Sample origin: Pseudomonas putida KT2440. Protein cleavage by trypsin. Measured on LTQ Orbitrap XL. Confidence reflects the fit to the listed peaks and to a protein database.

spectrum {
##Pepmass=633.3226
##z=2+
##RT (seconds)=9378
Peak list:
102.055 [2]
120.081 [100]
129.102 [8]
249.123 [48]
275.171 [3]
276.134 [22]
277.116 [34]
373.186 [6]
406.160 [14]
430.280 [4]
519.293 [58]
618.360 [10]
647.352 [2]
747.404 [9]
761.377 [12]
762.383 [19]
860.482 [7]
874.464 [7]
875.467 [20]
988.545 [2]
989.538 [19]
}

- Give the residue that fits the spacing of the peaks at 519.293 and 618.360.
  The two peaks differ by 99.067; this matches valine (V), residue mass 99.068.

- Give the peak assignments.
  Imm-F = 120.081, y4 = 519.293, a2 = 249.123, b2 = 277.116, internal-FQ = 276.134, y8 = 989.538, b3 = 406.160, y5 = 618.360, y6 = 747.404, y1-H2O = 129.102, y7 = 860.482, internal-PFQ = 373.186, y2 = 275.171, Imm-E = 102.055

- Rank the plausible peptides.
  1. FEELEVPFQK, 99%

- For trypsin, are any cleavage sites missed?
  No missed sites.